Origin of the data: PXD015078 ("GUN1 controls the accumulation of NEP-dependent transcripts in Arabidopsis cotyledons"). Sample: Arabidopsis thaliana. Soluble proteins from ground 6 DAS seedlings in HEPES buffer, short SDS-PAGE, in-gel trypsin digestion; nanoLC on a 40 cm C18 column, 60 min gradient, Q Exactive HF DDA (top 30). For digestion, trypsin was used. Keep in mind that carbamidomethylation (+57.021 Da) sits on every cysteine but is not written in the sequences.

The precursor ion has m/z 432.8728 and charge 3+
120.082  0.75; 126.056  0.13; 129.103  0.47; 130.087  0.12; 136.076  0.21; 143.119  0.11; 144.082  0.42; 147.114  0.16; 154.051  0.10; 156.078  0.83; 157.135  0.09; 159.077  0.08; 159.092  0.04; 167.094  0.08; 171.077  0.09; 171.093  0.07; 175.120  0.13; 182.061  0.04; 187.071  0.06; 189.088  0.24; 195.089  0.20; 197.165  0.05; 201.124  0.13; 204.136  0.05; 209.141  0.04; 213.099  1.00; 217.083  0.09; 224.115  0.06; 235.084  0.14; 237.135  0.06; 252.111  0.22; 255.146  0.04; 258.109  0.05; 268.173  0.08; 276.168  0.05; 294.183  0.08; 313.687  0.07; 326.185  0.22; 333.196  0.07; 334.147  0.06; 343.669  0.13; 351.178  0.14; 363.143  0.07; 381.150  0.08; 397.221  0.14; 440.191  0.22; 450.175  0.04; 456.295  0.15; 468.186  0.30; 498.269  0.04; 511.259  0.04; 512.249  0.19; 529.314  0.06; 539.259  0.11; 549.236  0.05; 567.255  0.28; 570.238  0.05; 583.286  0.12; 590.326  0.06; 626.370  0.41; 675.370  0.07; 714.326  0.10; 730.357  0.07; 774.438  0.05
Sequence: SENHVFADAIGH - 99%
Monoisotopic mass: 1295.5895 Da
Matched intensity: 56%
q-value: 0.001
From protein: AT4G23670 protein (At4g23670, Q9SUR0)
Species: Arabidopsis thaliana
Measured neutral mass: 1295.597 Da
Cleavage: one end was not made by the enzyme
Peak assignments: 120.082 is imm. F, 156.078 is y1, 159.077 is AD-CO internal, 187.071 is AD internal, 189.088 is a2, 195.089 is y2-H2O, 209.141 is HV-CO internal, 213.099 is y2, 217.083 is b2, 224.115 is NH-CO internal, 237.135 is HV internal, 252.111 is NH internal, 258.109 is ADA internal, 326.185 is y3, 351.178 is NHV internal, 397.221 is y4, 440.191 is a4, 450.175 is b4-H2O, 468.186 is b4, 512.249 is y5, 539.259 is a5, 567.255 is b5, 583.286 is y6, 714.326 is b6, 730.357 is y7